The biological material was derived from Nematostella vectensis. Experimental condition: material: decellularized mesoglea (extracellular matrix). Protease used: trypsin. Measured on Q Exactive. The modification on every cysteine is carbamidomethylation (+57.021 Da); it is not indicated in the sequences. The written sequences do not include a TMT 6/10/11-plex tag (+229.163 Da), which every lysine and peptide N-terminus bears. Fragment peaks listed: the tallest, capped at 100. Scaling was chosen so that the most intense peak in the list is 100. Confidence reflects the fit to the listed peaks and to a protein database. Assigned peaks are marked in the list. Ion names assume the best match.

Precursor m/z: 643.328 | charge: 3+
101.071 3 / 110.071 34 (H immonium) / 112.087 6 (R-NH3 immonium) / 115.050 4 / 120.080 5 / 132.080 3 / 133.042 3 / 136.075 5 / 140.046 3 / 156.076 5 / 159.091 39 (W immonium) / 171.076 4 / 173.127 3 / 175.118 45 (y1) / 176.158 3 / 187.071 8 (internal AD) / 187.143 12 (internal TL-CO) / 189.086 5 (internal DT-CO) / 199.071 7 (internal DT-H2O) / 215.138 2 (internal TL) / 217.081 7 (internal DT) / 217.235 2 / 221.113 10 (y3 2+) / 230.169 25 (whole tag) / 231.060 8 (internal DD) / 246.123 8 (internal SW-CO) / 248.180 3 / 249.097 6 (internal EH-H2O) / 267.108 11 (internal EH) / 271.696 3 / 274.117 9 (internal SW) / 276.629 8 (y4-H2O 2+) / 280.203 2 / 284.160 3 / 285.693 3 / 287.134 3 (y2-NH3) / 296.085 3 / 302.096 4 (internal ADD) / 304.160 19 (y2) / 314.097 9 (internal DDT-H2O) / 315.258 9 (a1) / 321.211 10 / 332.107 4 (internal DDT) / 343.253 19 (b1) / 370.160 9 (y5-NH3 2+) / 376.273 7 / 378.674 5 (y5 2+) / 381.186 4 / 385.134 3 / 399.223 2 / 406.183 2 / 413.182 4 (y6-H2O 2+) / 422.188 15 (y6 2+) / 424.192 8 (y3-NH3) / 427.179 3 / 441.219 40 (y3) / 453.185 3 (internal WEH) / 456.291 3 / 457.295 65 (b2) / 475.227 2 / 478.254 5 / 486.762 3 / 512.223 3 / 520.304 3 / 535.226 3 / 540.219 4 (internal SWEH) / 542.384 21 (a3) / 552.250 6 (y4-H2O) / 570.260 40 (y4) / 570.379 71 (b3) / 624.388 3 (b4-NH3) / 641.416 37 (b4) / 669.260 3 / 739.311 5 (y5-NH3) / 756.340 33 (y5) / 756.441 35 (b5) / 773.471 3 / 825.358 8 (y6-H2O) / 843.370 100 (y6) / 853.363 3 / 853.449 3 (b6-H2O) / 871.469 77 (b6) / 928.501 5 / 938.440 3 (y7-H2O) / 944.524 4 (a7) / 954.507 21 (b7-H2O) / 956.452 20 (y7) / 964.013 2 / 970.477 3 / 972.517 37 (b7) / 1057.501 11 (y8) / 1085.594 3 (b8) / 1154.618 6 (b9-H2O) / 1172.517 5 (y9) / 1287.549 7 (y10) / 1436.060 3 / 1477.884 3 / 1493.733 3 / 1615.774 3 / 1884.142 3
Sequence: INLADDTLSWEHER (confident)
PTMs: only the fixed ones | Molecular formula: C81[13C]4H131N22[15N]O28 | Matched intensity: 87% | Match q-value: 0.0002 | Protein match: Nicalin (NEMVEDRAFT_v1g191831, A7SNU3) | Species: Nematostella vectensis | Measured neutral mass: 1926.962 Da